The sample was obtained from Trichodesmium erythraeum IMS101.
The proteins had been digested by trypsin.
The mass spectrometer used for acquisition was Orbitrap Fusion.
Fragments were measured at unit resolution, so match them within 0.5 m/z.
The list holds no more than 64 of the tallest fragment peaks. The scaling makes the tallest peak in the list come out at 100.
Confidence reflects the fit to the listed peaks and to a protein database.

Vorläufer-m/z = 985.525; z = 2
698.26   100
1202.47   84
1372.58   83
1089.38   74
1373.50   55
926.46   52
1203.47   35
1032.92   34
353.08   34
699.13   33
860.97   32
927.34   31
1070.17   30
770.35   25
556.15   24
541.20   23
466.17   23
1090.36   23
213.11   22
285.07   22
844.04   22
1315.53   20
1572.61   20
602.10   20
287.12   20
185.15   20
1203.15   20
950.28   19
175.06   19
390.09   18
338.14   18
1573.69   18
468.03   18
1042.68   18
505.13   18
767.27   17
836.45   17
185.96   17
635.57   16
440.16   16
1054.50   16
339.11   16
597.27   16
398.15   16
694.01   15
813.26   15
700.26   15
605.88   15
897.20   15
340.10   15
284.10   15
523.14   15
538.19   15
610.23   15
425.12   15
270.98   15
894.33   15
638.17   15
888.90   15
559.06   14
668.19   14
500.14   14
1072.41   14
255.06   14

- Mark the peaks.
    698.26 y6
  1202.47 y10
  1372.58 y12
  1089.38 y9
  1373.50 y12 isotope
  926.46 y8
  699.13 y6 isotope
  927.34 y8 isotope
  1090.36 y9 isotope
  213.11 b2
  1315.53 y11
  1572.61 y14
  185.15 a2
  175.06 y1
  338.14 y2
  1573.69 y14 isotope
  597.27 y5
  398.15 b4
  813.26 y7
  523.14 y4-NH3
  638.17 b7-NH3
  1072.41 y9-NH3

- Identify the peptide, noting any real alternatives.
  LVGQSLGLLYLDTGAMYR [confident]

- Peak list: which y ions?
  y1, y2, y5, y6, y7, y8, y9, y10, y11, y12 and y14.

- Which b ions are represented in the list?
  b2 and b4.

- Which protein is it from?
  Bifunctional pantoate ligase/cytidylate kinase (panC/cmk, Q110U9), residues 318 to 335.